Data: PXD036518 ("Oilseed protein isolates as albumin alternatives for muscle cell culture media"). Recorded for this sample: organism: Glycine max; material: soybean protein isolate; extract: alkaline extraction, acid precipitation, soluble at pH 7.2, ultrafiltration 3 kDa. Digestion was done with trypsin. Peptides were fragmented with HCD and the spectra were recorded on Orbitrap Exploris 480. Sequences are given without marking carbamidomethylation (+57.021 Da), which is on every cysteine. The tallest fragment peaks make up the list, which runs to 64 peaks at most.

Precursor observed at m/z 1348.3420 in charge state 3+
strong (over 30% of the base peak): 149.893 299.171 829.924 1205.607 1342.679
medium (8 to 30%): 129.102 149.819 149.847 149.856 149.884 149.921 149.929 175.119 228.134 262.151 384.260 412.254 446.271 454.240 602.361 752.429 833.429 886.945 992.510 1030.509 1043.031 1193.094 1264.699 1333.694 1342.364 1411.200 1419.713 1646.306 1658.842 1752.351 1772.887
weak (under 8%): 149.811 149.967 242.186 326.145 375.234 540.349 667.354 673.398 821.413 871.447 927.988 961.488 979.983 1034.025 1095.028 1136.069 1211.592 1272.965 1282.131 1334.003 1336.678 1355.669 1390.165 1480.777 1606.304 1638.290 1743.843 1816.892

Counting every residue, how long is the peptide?
36 residues in total.

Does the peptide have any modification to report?
No reportable modification.

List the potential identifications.
LNALKPDNRIESEGGFIETWNPNNKPFQCAGVALSR (99%)

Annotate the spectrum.
175.119 → y1
228.134 → b2
242.186 → internal-LK
262.151 → y2
299.171 → b3
326.145 → internal-NPN
375.234 → y3
384.260 → a4
412.254 → b4
446.271 → y4
454.240 → internal-PNNK
540.349 → b5
602.361 → y6
667.354 → y12^2+
673.398 → y7
752.429 → b7
821.413 → y15-NH3^2+
829.924 → y15^2+
833.429 → y8
871.447 → b16^2+
886.945 → y16^2+
927.988 → b17^2+
961.488 → y9
979.983 → y17^2+
992.510 → b18^2+
1030.509 → y18^2+
1034.025 → b19-H2O^2+
1043.031 → b19^2+
1095.028 → y19^2+
1136.069 → b20^2+
1193.094 → b21^2+
1205.607 → y11
1264.699 → b11
1282.131 → y23^2+
1333.694 → y12
1342.679 → p-NH3^3+
1355.669 → b24^2+
1390.165 → y25^2+
1411.200 → b25-NH3^2+
1419.713 → b25^2+
1480.777 → b13
1646.306 → y29^2+
1658.842 → y15
1752.351 → y31^2+
1772.887 → y16

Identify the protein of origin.
Glycinin G2 (GY2, P04405, Glycine max), residues 33 to 68 (shared; other genes: 1).

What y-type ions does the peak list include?
y1, y2, y3, y4, y6, y7, y8, y9, y11, y12, y15, y16, y17, y18, y19, y23, y25, y29 and y31.

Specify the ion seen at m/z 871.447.
That peak, m/z 871.447, is b16^2+: the first 16 residues (LNALKPDNRIESEGGF), charge 2+.